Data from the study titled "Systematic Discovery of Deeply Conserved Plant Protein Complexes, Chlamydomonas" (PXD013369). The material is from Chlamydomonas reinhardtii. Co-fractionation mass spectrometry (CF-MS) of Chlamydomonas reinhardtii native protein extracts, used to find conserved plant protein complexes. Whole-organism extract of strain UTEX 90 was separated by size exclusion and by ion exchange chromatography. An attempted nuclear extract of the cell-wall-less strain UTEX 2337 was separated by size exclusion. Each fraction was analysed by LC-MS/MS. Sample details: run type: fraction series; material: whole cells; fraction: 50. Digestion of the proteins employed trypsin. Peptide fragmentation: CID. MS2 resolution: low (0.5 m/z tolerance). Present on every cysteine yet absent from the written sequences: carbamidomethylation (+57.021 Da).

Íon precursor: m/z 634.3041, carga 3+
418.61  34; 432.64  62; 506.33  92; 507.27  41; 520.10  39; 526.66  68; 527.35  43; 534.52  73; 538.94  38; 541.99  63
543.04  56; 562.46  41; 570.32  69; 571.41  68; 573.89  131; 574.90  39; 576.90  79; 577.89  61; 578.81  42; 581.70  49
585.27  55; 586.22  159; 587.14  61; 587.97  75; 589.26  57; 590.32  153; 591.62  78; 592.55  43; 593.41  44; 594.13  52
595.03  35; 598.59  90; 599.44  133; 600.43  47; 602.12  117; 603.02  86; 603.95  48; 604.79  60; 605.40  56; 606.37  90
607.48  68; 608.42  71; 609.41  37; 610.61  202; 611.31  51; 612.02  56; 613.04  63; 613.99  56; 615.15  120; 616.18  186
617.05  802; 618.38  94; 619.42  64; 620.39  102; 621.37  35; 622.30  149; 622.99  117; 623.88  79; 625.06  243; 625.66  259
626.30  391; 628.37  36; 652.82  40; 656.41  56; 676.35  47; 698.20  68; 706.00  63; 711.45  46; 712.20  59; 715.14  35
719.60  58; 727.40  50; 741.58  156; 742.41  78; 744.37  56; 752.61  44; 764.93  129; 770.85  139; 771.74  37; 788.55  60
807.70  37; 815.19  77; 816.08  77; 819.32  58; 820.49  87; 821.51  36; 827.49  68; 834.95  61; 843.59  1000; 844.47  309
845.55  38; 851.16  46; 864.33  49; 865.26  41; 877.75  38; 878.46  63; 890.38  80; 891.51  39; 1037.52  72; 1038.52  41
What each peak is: y5 (590.32) | y7 +ND (819.32) | y8 +A (890.38) | y9 +F (1037.52) | y13++ (741.58) | y15++ +GF (843.59) | b7 (727.40) | b9++ +HF (506.33) | b14++ (770.85) | b15++ +V (820.49) | y8 13C (891.51) | y9 13C (1038.52)
Match: SKGFAHVHFANDNDVDK
Reliability: 0.99
Alternative assignments: none found
Chemical formula: C83H121N25O27
Theoretical neutral mass: 1899.8864 Da
Explained intensity: 21%
Bond coverage: 9 of 16
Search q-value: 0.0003
Source protein: RRM domain-containing protein (CHLRE_10g466450v5, A0A2K3DC97)
Protein positions: 733-749
Taxon: Chlamydomonas reinhardtii
Observed mass: 1899.890 Da
Order taken from the database: S1-K2, G3-F4, A5-V7, N11-D12, N13-D14, D16-K17